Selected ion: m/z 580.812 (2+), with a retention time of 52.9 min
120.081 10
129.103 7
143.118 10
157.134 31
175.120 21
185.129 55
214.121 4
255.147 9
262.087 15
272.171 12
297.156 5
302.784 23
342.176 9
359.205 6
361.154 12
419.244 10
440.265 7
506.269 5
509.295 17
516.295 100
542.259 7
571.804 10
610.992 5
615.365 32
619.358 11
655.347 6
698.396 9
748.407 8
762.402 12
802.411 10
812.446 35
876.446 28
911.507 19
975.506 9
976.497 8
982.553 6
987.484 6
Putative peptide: [Formyl]-DRIEIFPSR
Estimated probability: 80%
Neutral mass: 1159.609 Da
Fragment assignments:
| m/z | ion |
|---|---|
| 120.081 | F immonium |
| 175.120 | y1 |
| 342.176 | y3-NH3 |
| 359.205 | y3 |
| 506.269 | y4 |
| 509.295 | y8²⁺ |
| 542.259 | b4 |
| 571.804 | precursor-H2O²⁺ |
| 619.358 | y5 |
| 655.347 | b5 |
| 748.407 | y6 |
| 802.411 | b6 |

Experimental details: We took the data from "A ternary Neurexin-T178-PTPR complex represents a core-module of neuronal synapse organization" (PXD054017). Species in the dataset: Mus musculus and Rattus norvegicus. The sample was digested using trypsin. The fragmentation method was HCD.